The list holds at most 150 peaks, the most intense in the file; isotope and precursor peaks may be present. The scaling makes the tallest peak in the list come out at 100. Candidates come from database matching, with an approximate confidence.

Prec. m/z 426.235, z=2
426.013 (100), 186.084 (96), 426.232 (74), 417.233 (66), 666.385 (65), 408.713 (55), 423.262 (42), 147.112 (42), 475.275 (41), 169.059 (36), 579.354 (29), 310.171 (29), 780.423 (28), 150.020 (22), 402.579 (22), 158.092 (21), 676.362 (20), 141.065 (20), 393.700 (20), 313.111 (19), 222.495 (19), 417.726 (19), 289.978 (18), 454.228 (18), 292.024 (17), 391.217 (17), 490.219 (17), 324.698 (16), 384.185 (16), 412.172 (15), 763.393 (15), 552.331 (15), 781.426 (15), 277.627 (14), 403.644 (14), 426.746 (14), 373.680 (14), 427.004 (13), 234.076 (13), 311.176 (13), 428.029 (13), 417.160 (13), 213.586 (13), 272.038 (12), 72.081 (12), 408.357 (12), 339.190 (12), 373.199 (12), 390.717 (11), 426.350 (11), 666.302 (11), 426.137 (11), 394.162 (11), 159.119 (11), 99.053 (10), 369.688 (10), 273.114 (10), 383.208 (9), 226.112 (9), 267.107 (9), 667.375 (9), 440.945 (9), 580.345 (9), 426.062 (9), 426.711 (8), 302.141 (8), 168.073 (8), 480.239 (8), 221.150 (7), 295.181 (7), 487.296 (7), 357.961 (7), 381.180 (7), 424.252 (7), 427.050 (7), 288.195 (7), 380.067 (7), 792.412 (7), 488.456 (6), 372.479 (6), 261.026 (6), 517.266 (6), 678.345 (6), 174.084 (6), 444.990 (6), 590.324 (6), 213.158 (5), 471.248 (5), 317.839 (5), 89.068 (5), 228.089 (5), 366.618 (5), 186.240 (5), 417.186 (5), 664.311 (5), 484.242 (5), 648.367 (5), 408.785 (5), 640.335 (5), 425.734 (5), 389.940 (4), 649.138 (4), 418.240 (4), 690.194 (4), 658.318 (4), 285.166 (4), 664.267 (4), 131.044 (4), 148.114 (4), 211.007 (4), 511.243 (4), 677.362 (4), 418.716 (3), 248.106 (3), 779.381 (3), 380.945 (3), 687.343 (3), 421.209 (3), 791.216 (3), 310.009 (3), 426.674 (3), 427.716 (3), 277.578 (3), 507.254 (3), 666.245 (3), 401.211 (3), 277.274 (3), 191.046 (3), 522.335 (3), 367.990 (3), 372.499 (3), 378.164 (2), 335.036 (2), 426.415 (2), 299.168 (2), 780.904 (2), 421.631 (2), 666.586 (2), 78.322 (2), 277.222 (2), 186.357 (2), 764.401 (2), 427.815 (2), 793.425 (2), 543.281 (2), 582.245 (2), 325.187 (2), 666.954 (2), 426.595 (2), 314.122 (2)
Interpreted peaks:
186.084  b2
426.232  prec^2+
417.233  prec-H2O^2+
666.385  y6
423.262  y3
147.112  y1
169.059  b2-NH3
579.354  y5
310.171  y2
780.423  y7
158.092  a2
313.111  b4-NH3
417.726  prec-NH3^2+
763.393  y7-NH3
781.426  y7 isotope
311.176  y2 isotope
72.081  Imm-V
390.717  y7^2+
273.114  b3
168.073  b2-H2O
648.367  y6-H2O
148.114  y1 isotope
687.343  b7-H2O
522.335  y4
764.401  y7-NH3 isotope
325.187  y6-NH3^2+
First choice: ANSGVLYK (98%)
Mods: none
Formula: C38H62N10O12
Monoisotopic mass: 850.4549 Da
Intensity explained: 38%
Backbone bonds with an ion: 7 of 7
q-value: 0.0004
From protein: dihydroxy-acid dehydratase (L484_017928, W9R9B5)
Precursor neutral mass: 850.455 Da

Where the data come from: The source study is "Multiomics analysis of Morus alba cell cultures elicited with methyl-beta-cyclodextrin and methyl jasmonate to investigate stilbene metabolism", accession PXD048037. This sample is of Morus alba origin. Lyophilized cells washed, phenol protein extraction, methanol/ammonium acetate precipitation, trypsin digestion, C18 cleanup; Agilent 1290 UHPLC with AdvanceBio Peptide mapping column, 3-40% ACN gradient, 6550 iFunnel Q-TOF, Auto MS/MS top 20, label-free. Recorded for this sample: material: suspension culture cells; extract: total protein, phenol extraction, tryptic digest; treatment: control (unelicited); time: 24 h. Proteolytic enzyme: trypsin. The spectra come from 6550 iFunnel Q-TOF LC/MS, and fragmentation was by CID.